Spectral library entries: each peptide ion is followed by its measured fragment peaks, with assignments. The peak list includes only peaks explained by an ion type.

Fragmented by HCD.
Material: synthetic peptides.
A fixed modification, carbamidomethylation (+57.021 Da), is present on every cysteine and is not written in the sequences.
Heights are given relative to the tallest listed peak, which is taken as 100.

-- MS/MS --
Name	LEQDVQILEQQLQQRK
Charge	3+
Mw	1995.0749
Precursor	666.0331
129.102 / 4 (y1-H2O)
147.113 / 2 (y1)
215.139 / 62 (a2)
228.134 / 4 (int VQ)
240.098 / 4 (int EQ-H2O)
242.150 / 4 (int QI)
243.134 / 42 (b2)
244.092 / 7 (int QD)
258.108 / 3 (int EQ)
303.214 / 3 (y2)
343.161 / 13 (int QDV)
371.195 / 4 (b3)
431.271 / 5 (y3)
471.220 / 6 (int QDVQ)
486.219 / 6 (b4)
529.291 / 7 (y8++)
559.330 / 10 (y4)
567.276 / 6 (b5-H2O)
585.832 / 23 (y9++)
642.377 / 23 (y10++)
672.416 / 8 (y5)
697.394 / 5 (y11-H2O++)
697.893 / 18 (y11-NH3++)
706.405 / 37 (y11++)
713.351 / 3 (b6)
755.940 / 28 (y12++)
804.440 / 3 (y13-H2O++)
809.408 / 2 (b7-NH3)
813.452 / 51 (y13++)
826.433 / 3 (b7)
868.479 / 12 (y14-H2O++)
868.971 / 43 (y14-NH3++)
877.482 / 100 (y14++)
928.535 / 12 (y7)
933.005 / 10 (y15-H2O++)
933.496 / 16 (y15-NH3++)
942.004 / 30 (y15++)
942.504 / 39 (y15++ isotope)
1057.575 / 15 (y8)
1170.661 / 19 (y9)
1283.740 / 7 (y10)
Chance of being right: 99%

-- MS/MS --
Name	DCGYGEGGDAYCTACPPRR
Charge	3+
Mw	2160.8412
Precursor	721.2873
136.076 / 2 (imm(Y))
175.119 / 2 (y1)
248.070 / 4 (a2)
276.065 / 18 (b2)
315.076 / 2 (b3-H2O)
333.086 / 22 (b3)
381.122 / 2 (int CGY)
468.154 / 11 (a4)
496.149 / 4 (b4)
508.299 / 2 (y4-NH3)
509.241 / 1 (y8++)
553.170 / 1 (b5)
590.772 / 2 (y9++)
610.596 / 2 (y16+++)
626.289 / 10 (y10++)
664.202 / 1 (b6-H2O)
682.214 / 3 (b6)
682.944 / 6 (y18+++)
683.802 / 2 (y11++)
712.312 / 8 (y12++)
715.280 / 5 (parent-H2O+++)
740.824 / 41 (y13++)
796.343 / 2 (y14-H2O++)
805.346 / 12 (y14++)
824.851 / 2 (y15-H2O++)
825.342 / 2 (y15-NH3++)
833.856 / 100 (y15++)
915.389 / 26 (y16++)
934.895 / 2 (y17-H2O++)
935.394 / 3 (y17-NH3++)
943.898 / 88 (y17++)
Chance of being right: 99%

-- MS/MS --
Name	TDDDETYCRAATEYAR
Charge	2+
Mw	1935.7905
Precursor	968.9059
102.055 / 9 (imm(E))
112.087 / 13 (imm(R-NH3))
133.043 / 10 (imm(C(cam)))
136.076 / 57 (imm(Y))
158.092 / 22 (y1-NH3)
175.119 / 100 (y1)
189.087 / 18 (a2)
217.082 / 31 (b2)
229.130 / 25 (y2-NH3)
231.062 / 23 (int DD)
231.097 / 9 (int ET)
245.077 / 17 (int DE)
246.157 / 14 (y2)
324.099 / 8 (int YC)
332.110 / 19 (b3)
360.107 / 12 (int DDE)
392.192 / 17 (y3-NH3)
394.164 / 7 (int ETY)
409.219 / 42 (y3)
429.124 / 8 (b4-H2O)
447.137 / 20 (b4)
558.168 / 11 (b5-H2O)
576.179 / 7 (b5)
622.280 / 8 (y5-NH3)
630.791 / 9 (y10++)
639.309 / 16 (y5)
659.210 / 9 (b6-H2O)
681.318 / 16 (y11++)
710.353 / 25 (y6)
736.837 / 8 (y12-H2O++)
745.842 / 46 (y12++)
781.385 / 46 (y7)
803.350 / 29 (y13++)
852.364 / 13 (y14-NH3++)
860.859 / 30 (y14++)
920.460 / 25 (y8-NH3)
1080.489 / 29 (y9-NH3)
1243.547 / 19 (y10-NH3)
1344.605 / 16 (y11-NH3)
Chance of being right: 99%

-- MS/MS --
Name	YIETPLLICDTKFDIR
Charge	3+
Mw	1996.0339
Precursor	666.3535
120.081 / 8 (imm(F))
136.076 / 55 (imm(Y))
175.119 / 6 (y1)
183.149 / 7 (int PL-CO)
211.145 / 9 (int PL)
215.139 / 5 (int IE-CO)
243.134 / 7 (int IE)
249.160 / 100 (a2)
277.155 / 28 (b2)
288.203 / 57 (y2)
324.229 / 11 (int PLL)
406.200 / 10 (b3)
441.236 / 3 (int IETP)
507.245 / 5 (b4)
550.300 / 3 (y4)
584.297 / 5 (y9++)
640.836 / 11 (y10++)
660.346 / 4 (parent-H2O+++)
697.381 / 5 (y11++)
736.904 / 3 (y12-H2O++)
737.395 / 3 (y12-NH3++)
745.906 / 64 (y12++)
779.440 / 6 (y6)
787.919 / 3 (y13-NH3++)
796.430 / 28 (y13++)
851.948 / 13 (y14-H2O++)
852.446 / 16 (y14-NH3++)
860.952 / 43 (y14++)
894.467 / 5 (y7)
917.491 / 6 (y15++)
1054.499 / 24 (y8)
1167.586 / 21 (y9)
1280.656 / 7 (y10)
1490.788 / 3 (y12)
Chance of being right: 99%